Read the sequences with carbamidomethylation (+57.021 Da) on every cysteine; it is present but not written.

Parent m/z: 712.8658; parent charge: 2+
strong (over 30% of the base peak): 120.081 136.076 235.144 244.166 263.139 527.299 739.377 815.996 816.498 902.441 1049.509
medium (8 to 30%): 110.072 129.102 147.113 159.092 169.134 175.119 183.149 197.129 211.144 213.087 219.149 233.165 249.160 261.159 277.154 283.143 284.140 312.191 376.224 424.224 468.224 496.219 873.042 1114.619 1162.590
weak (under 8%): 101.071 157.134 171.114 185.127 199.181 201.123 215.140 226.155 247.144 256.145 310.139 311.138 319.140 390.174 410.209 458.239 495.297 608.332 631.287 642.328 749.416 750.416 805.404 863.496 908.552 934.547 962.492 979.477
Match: VYIFYPDPWPK
Estimated confidence: tentative, 50%
Competing matches: VYLFYPDPWPK (tentative, 50%)
Mass alone cannot separate the I and L versions.
Annotation, assuming the first:
235.144	a2
263.139	b2
136.076	immonium Y
527.299	y4
244.166	y2
739.377	y6
120.081	immonium F
902.441	y7
1049.509	y8
1162.590	y9
376.224	b3
129.102	y1-H2O
233.165	internal-IF-CO
261.159	internal-IF
424.224	internal-YIF
496.219	internal-PDPW
284.140	internal-PW
277.154	internal-YI
249.160	internal-YI-CO
283.143	internal-FY-CO
213.087	internal-PD
147.113	y1
159.092	immonium W
226.155	y2-H2O
642.328	y5
311.138	internal-FY
310.139	internal-PDP
256.145	internal-PW-CO

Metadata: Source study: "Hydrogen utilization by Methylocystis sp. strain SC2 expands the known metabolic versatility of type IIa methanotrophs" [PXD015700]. This sample is of Methylocystis hydrogenophila origin. Sample details: strain: SC2; material: cells. The proteins underwent trypsin digestion. The instrument used was Q Exactive.